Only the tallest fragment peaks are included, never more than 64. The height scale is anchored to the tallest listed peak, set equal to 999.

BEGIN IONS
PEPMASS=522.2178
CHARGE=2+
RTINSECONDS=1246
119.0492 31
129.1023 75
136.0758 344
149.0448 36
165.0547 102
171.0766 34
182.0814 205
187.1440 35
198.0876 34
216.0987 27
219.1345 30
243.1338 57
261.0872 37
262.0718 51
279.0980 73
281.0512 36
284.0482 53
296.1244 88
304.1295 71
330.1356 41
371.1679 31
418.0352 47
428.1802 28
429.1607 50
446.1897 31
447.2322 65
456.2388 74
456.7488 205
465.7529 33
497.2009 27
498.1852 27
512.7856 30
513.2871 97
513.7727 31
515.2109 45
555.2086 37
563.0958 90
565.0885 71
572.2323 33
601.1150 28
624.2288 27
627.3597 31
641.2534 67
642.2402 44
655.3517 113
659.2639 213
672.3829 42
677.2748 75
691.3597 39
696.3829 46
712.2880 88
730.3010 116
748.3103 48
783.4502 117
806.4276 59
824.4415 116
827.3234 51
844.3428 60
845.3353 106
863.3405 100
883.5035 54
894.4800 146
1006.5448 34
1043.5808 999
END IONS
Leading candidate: QSETSGSANY [0.99]
PTMs: none | Formula: C41H62N12O20 | Error: +0.7 ppm | Share of listed intensity explained: 30% | Bonds covered: 5 of 9 | Protein match: Nuclear factor erythroid 2-related factor 2 (NFE2L2, Q16236) | Taxon: Homo sapiens | Order not shown by the fragments: Q1-S2, E3-T4, S5-S7
Annotation: 136.0758 is imm Y; 182.0814 is y1; 198.0876 is b2-18; 216.0987 is b2; 279.0980 is y2-17; 296.1244 is y2; 428.1802 is b4-18; 429.1607 is b4-17; 446.1897 is b4; 515.2109 is b5-18; 572.2323 is b6-18; 659.2639 is b7-18; 677.2748 is b7; 730.3010 is b8-18; 748.3103 is b8; 844.3428 is b9-18; 845.3353 is b9-17

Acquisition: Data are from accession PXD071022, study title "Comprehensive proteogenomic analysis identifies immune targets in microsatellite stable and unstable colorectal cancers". The sample derives from Homo sapiens. Sample details: material: primary tumor tissue (colon); clinical group: colorectal adenocarcinoma; extract: HLA class I peptides (W6/32 immunoprecipitation). Sample preparation did not include digestion with a protease. Source instrument: Orbitrap Ascend.